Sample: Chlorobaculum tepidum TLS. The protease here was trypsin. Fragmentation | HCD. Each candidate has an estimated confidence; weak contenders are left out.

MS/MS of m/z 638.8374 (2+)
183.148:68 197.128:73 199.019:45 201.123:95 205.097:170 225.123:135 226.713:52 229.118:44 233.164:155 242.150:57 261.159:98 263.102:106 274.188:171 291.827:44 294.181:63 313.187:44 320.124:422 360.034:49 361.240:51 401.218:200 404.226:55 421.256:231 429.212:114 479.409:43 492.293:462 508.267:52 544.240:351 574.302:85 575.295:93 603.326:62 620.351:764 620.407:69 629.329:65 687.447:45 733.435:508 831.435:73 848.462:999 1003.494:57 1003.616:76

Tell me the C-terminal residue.
Arginine [R].

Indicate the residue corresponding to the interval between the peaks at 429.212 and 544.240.
The interval measures 115.028 and matches aspartate (D), residue mass 115.027.

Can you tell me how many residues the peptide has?
11 amino acid residues.

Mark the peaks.
197.128 is a2 | 201.123 is int(DI-CO) | 205.097 is int(GF) | 225.123 is b2 | 229.118 is int(DI) | 242.150 is int(IQ) | 263.102 is int(FD) | 274.188 is y2 | 313.187 is int(IQA) | 320.124 is int(GFD) | 401.218 is a4 | 404.226 is y3-NH3 | 421.256 is y3 | 429.212 is b4 | 492.293 is y4 | 544.240 is b5 | 603.326 is y5-NH3 | 620.351 is y5 | 733.435 is y6 | 831.435 is y7-NH3 | 848.462 is y7 | 1003.494 is b9

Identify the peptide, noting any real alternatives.
(pyro)-QLGFDIQAFVR (firm)

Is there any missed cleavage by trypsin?
No.

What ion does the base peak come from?
At m/z 848.462: y7, corresponding to the last 7 residues (DIQAFVR), charge 1+.

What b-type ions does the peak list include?
b2, b4, b5 and b9.